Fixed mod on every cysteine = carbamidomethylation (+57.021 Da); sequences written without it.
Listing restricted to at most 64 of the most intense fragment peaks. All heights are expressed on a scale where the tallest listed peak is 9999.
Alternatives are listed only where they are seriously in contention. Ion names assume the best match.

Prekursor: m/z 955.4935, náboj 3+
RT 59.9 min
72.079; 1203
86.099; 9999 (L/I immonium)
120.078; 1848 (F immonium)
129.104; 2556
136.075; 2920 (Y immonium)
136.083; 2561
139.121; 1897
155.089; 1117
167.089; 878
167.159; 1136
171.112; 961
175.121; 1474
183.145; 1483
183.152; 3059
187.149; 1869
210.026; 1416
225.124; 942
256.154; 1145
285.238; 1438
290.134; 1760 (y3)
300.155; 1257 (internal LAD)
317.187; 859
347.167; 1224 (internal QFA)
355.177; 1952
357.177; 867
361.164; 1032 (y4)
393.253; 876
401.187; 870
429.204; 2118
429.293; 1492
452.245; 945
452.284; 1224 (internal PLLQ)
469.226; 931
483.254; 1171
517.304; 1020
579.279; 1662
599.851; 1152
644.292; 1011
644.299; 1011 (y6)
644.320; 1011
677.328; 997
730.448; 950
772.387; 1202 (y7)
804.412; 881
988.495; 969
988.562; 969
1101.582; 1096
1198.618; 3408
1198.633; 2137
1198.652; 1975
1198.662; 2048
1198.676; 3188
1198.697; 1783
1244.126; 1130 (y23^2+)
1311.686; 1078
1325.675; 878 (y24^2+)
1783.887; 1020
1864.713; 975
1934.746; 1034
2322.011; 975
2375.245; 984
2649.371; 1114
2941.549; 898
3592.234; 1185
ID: ITYGPLLQFALADAMKDMLKPWAPSS (60%); alternatively anything else (40%)
Neutral mass: 2863.459 Da

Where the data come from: The sample was sourced from Streptomyces globisporus. Conditions of this sample: material: mycelium; setting: rhizosphere isolate of wild medicinal plants; medium: ISP-4 broth; time: 3 days growth; extract: intracellular proteins, tryptic digest. Protease: trypsin. Which instrument? TripleTOF 5600.